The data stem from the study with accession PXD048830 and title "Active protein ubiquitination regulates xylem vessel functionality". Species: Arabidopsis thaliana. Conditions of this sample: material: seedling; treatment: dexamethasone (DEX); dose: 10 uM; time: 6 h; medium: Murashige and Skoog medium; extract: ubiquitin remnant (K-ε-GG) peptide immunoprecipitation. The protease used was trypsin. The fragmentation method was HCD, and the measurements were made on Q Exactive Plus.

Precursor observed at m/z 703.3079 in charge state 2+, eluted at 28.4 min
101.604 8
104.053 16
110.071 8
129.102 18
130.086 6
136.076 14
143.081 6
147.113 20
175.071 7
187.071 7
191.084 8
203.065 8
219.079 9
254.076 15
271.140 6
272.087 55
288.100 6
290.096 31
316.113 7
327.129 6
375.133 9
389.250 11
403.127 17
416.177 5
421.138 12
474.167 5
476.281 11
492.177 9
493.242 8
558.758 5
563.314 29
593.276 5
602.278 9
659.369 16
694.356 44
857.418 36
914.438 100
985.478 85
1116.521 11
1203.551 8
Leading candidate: DSSMAGYMSSK(+114.04)K, 99%
Modified residues: a diglycine remnant of ubiquitin on K11; Theoretical neutral mass: 1404.6014 Da; Error: -0.1 ppm; Explained intensity: 86%; Bond coverage: 10 of 11; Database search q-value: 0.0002; Residues the ladder does not order: D1-S2
Labelled peaks: 147.113 -> y1 | 389.250 -> y2 | 476.281 -> y3 | 563.314 -> y4 | 694.356 -> y5 | 857.418 -> y6 | 914.438 -> y7 | 985.478 -> y8 | 493.242 -> y8 2+ | 1116.521 -> y9 | 558.758 -> y9 2+ | 1203.551 -> y10 | 602.278 -> y10 2+ | 203.065 -> b2 | 290.096 -> b3 | 421.138 -> b4 | 492.177 -> b5 | 129.102 -> y1-H2O | 130.086 -> y1-NH3 | 593.276 -> y10-H2O 2+ | 272.087 -> b3-H2O | 403.127 -> b4-H2O | 474.167 -> b5-H2O | 175.071 -> a2 | 191.084 -> internal-SM-CO | 219.079 -> internal-SM | 104.053 -> immonium M | 136.076 -> immonium Y